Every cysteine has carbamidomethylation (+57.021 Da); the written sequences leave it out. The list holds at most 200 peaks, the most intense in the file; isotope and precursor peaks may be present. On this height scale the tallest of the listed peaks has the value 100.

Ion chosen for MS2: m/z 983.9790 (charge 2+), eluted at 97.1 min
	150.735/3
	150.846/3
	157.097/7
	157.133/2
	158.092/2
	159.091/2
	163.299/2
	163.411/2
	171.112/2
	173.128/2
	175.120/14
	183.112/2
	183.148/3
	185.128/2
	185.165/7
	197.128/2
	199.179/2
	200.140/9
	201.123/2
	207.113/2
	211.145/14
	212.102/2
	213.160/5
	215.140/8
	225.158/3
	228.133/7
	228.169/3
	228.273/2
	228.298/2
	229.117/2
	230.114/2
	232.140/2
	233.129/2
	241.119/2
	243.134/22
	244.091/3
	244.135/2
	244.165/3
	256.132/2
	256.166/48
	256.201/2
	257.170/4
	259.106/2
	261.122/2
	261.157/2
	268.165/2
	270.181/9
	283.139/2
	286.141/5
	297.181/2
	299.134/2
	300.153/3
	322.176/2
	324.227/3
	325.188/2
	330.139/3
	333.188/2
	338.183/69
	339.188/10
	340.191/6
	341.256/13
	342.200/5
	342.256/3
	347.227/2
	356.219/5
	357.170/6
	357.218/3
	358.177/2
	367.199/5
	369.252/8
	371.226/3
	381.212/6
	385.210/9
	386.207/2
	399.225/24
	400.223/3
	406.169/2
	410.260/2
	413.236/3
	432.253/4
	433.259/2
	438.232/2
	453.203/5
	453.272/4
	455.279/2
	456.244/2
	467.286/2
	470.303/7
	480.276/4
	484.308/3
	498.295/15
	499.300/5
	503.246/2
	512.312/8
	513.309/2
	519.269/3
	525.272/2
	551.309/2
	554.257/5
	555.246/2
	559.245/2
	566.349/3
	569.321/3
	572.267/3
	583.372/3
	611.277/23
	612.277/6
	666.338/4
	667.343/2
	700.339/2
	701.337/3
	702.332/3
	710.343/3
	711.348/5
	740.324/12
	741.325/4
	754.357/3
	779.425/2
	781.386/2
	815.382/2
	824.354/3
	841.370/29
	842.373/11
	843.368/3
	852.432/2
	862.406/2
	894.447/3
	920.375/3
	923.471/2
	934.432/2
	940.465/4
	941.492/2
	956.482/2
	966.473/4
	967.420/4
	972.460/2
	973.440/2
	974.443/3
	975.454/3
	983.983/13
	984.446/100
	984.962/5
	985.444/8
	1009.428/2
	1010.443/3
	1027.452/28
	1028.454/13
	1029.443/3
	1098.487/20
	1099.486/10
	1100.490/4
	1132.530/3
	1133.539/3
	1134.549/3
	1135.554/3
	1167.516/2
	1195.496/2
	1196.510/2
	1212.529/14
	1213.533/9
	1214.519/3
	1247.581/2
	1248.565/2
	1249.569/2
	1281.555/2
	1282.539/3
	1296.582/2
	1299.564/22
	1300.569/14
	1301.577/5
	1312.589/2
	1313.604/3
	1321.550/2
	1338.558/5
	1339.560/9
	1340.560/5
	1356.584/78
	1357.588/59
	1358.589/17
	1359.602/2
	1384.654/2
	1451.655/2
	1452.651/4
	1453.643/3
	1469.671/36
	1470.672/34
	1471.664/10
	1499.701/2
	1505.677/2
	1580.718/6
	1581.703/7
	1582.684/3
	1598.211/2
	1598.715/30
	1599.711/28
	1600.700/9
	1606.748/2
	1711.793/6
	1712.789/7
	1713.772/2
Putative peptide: VGVIELGSNAWTEGTDYR - 99%
Mods: none
Calculated monoisotopic mass: 1965.9432 Da
Precursor mass error: +0.1 ppm
Explained intensity: 63%
Bonds covered: 15 of 17
Precursor neutral mass: 1965.943 Da
Order taken from the database: V1-G2, T15-D16
Assigned peaks: b2 157.10, y1-17 158.09, immonium W 159.09, LG internal 171.11, y1 175.12, VI-28 internal 185.17, VI internal 213.16, IE-28 internal 215.14, a3 228.17, IE internal 243.13, b3 256.17, b3 iso1 257.17, GSN internal 259.11, GVI internal 270.18, ELG internal 300.15, GSNA internal 330.14, y2 338.18, y2 iso1 339.19, a4 341.26, a4 iso1 342.26, IEL internal 356.22, b4 369.25, GVIE internal 399.23, b5 498.30, b5 iso1 499.30, y4 554.26, y5 611.28, y5 iso1 612.28, y6 740.32, y6 iso1 741.33, y7 841.37, y7 iso1 842.37, prec^2 983.98, y8 1027.45, y8 iso1 1028.45, y9 1098.49, y9 iso1 1099.49, y9 iso2 1100.49, y10-17 1195.50, y10-17 iso1 1196.51, y10 1212.53, y10 iso1 1213.53, y11-18 1281.56, y11-17 1282.54, y11 1299.56, y11 iso1 1300.57, y11 iso2 1301.58, y12-17 1339.56, y12-17 iso1 1340.56, y12 1356.58, y12 iso1 1357.59, y12 iso2 1358.59, y12 iso3 1359.60, y13-18 1451.66, y13-17 1452.65, y13-17 iso1 1453.64, y13 1469.67, y13 iso1 1470.67, y13 iso2 1471.66, y14 1598.72, y14 iso1 1599.71, y15 1711.79, y15 iso1 1712.79

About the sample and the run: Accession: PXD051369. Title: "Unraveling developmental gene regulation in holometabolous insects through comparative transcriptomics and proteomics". The sample was taken from Bombyx mori. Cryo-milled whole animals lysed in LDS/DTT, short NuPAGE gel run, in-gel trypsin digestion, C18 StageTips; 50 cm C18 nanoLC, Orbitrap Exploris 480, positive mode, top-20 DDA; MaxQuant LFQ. Recorded for this sample: material: whole animal; time: egg, freshly laid (white); stage: egg. Digestion enzyme: trypsin. Tandem mass spectra were obtained on Orbitrap Exploris 480 by means of HCD fragmentation.